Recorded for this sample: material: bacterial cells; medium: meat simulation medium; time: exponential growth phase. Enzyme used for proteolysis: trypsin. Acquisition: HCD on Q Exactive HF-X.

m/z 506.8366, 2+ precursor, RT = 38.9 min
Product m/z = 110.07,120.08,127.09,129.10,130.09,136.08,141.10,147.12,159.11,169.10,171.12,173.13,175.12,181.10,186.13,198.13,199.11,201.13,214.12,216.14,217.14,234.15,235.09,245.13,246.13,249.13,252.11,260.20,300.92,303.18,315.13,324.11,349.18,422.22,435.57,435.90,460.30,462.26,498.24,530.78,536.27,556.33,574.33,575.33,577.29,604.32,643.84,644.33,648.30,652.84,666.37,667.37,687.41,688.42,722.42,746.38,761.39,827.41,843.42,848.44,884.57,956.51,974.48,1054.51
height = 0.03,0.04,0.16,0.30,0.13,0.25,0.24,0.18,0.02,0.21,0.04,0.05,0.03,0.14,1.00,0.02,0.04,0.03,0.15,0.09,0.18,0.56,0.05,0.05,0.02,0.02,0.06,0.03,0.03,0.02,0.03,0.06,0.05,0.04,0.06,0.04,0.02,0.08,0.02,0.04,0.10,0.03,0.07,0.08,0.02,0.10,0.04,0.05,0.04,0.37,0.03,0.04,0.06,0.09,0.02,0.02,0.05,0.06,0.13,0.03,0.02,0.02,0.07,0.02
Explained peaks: 147.12: y1; 130.09: y1-NH3; 260.20: y2; 884.57: y8
Best match: KANLNVLIK
Confidence: very likely
Calculated mass: 1011.6441 Da; Mass error: +14.4 ppm; Explained intensity: 6%; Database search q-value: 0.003; Neutral mass: 1011.659 Da